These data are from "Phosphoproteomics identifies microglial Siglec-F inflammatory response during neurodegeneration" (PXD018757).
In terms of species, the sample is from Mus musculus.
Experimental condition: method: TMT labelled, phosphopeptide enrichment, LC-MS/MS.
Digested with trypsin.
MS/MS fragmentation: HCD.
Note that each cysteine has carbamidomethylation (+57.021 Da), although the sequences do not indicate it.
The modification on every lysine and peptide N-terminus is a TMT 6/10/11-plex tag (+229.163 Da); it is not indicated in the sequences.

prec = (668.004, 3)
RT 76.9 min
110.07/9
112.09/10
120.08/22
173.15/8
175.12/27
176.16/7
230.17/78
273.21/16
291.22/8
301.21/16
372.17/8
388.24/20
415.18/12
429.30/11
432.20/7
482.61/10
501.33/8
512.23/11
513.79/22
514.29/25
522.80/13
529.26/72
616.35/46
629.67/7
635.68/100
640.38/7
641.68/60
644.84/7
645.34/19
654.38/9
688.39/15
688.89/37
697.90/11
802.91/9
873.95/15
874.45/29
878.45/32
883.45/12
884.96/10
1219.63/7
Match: ASLDFDAKS[Phospho]PPCR 99%
Chemical formula: C78[13C]8H139N20[15N]2O28PS; Intensity explained: 52%; Source protein: PH and SEC7 domain-containing protein 3 (Psd3, Q2PFD7); Protein positions: 75-87; Organism: Mus musculus; Residues whose order the peaks leave open: F5-D6, A7-S9, P11-C12
Labelled peaks:
Imm-R-NH3: 112.09
Imm-F: 120.08
y_1: 175.12
cleaved tag: 230.17
a_1: 273.21
b_1: 301.21
b_2: 388.24
y_3-NH3: 415.18
y_3: 432.20
b_3: 501.33
y_4-NH3: 512.23
y_7-H3PO4^2+: 513.79
y_7-H3PO4^2+ isotope: 514.29
y_4: 529.26
b_4: 616.35
y_9-H3PO4^2+: 644.84
b_9-H3PO4^2+: 688.39
b_6: 878.45